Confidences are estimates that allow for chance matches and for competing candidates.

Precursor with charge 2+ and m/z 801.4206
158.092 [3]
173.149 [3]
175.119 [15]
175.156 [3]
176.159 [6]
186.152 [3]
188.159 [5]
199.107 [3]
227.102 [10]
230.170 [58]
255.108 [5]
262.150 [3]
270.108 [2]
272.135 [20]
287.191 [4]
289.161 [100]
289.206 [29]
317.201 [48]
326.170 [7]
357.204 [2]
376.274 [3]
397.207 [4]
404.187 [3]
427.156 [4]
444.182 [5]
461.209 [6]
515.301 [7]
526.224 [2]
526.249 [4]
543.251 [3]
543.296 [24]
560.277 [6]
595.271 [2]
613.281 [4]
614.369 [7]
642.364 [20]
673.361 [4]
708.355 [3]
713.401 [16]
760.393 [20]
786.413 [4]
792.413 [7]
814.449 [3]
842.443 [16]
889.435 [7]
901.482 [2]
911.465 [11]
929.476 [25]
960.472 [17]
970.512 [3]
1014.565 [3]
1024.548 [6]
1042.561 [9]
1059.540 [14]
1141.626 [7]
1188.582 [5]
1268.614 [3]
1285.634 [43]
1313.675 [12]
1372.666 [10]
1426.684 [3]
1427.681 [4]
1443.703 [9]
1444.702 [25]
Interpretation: [TMT6plex]-SPEVAESIVGDNR [99%]
Mods: a TMT 6/10/11-plex tag on the N-terminus | Formula: C64[13C]4H113N18[15N]O25 | Mass error: +0.4 ppm | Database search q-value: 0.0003 | Organism: Drosophila melanogaster | Observed mass: 1600.827 Da | Residues whose order the peaks leave open: none
Peak annotations:
158.092 [3] y1-NH3
173.149 [3] ?
175.119 [15] y1
175.156 [3] ?
176.159 [6] ?
186.152 [3] ?
188.159 [5] ?
199.107 [3] int PE-CO
227.102 [10] int PE
230.170 [58] whole tag
255.108 [5] ?
262.150 [3] ?
270.108 [2] ?
272.135 [20] y2-NH3
287.191 [4] ?
289.161 [100] y2
289.206 [29] a1
317.201 [48] b1
326.170 [7] int PEV
357.204 [2] ?
376.274 [3] ?
397.207 [4] int PEVA
404.187 [3] y3
427.156 [4] ?
444.182 [5] y4-NH3
461.209 [6] y4
515.301 [7] a3
526.224 [2] ?
526.249 [4] int PEVAE
543.251 [3] y5-NH3
543.296 [24] b3
560.277 [6] y5
595.271 [2] ?
613.281 [4] int PEVAES
614.369 [7] a4
642.364 [20] b4
673.361 [4] y6
708.355 [3] ?
713.401 [16] b5
760.393 [20] y7
786.413 [4] ?
792.413 [7] p-H2O 2+
814.449 [3] a6
842.443 [16] b6
889.435 [7] y8
901.482 [2] a7
911.465 [11] b7-H2O
929.476 [25] b7
960.472 [17] y9
970.512 [3] ?
1014.565 [3] a8
1024.548 [6] b8-H2O
1042.561 [9] b8
1059.540 [14] y10
1141.626 [7] b9
1188.582 [5] y11
1268.614 [3] y12-NH3
1285.634 [43] y12
1313.675 [12] b11
1372.666 [10] ?
1426.684 [3] ?
1427.681 [4] ?
1443.703 [9] ?
1444.702 [25] ?

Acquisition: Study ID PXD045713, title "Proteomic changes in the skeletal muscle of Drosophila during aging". Biological source: Drosophila melanogaster. Experimental condition: run type: fraction series; strain: w1118; material: thorax (skeletal muscle), male; mixed conditions: age 1 week and 8 weeks; fraction: 3. Digestion: trypsin. Which instrument and fragmentation? Orbitrap Fusion and HCD.